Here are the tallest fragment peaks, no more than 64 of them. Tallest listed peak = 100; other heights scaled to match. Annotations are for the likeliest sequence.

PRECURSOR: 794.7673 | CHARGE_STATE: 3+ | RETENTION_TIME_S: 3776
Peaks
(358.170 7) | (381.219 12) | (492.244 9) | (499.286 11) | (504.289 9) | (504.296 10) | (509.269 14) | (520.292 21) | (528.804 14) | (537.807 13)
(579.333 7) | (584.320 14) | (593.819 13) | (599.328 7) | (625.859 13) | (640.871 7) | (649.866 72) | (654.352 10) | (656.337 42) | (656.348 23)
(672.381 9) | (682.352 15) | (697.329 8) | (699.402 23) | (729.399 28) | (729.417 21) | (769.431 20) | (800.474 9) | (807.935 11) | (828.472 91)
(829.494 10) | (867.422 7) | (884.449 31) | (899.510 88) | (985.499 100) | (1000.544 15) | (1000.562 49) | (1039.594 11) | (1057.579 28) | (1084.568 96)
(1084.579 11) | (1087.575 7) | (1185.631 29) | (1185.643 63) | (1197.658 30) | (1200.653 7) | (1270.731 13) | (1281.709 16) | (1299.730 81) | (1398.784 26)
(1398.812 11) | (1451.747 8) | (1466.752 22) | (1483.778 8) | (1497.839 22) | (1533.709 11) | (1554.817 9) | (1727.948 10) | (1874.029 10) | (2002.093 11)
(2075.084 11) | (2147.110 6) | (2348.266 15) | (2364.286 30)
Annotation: {"381.219": "y(3)+", "509.269": "y(4)+", "656.337": "y(5)+", "769.431": "y(6)+", "884.449": "y(7)+", "985.499": "y(8)+", "1084.568": "y(9)+", "1197.658": "y(10)+", "599.328": "y(10)++", "1483.778": "y(13)+", "1554.817": "y(14)+", "504.296": "b(4)+", "672.381": "b(6)+", "729.399": "b(7)+", "828.472": "b(8)+", "899.510": "b(9)+", "1000.562": "b(10)+", "1057.579": "b(11)+", "1185.643": "b(12)+", "649.866": "b(13)++", "699.402": "b(14)++", "1874.029": "b(18)+", "2002.093": "b(19)+", "492.244": "y(4)-NH3+", "867.422": "y(7)-NH3+", "654.352": "y(11)-H2O++", "1466.752": "y(13)-NH3+", "584.320": "b(5)-NH3+", "520.292": "b(11)-H2O++", "1281.709": "b(13)-NH3+", "640.871": "b(13)-H2O++", "2147.110": "b(20)-H2O+", "800.474": "a(8)+", "358.170": "internal-ATGQ"}
Rank 1: SRIFPAGVATGQLVTDIFQYAK (prob. 99%)
Modified residues: none
Formula: C110H172N28O31
Calculated mass: 2381.2743 Da
Precursor error: +2.4 ppm
Bonds covered: 15 of 21
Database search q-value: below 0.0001
Precursor neutral mass: 2381.280 Da

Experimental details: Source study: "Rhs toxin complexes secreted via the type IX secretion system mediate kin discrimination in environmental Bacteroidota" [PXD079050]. The specimen is from Chryseobacterium nematophagum. Sample conditions: material: culture supernatant (secreted proteins); time: overnight culture; extract: TCA precipitation. The enzyme used for digestion was trypsin. Instrument: timsTOF HT.